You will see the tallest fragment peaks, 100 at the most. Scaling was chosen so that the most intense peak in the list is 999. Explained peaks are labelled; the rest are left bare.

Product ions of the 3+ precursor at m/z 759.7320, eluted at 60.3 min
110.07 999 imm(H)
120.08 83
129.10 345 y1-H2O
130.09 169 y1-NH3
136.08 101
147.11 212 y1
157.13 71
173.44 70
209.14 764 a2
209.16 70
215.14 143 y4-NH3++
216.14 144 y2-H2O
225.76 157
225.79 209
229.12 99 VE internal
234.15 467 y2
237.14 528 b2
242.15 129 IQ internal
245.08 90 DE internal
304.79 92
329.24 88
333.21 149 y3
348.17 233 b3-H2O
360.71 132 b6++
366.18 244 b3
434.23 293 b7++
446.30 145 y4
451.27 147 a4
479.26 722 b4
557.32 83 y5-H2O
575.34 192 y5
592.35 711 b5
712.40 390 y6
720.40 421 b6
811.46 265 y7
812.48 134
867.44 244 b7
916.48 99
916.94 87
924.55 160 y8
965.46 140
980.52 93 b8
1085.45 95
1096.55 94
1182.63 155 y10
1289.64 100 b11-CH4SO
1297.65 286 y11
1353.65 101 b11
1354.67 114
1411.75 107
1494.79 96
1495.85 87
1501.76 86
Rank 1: HVEIIQM[+15.9949]IDEELVHEIVSK (high)
Theoretical neutral mass: 2276.1722 Da
Mass error: +0.8 ppm
Intensity explained: 82%
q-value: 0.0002
Residues whose order the peaks leave open: H1-V2

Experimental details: Cleavage enzyme: trypsin. Fragmentation was done with HCD.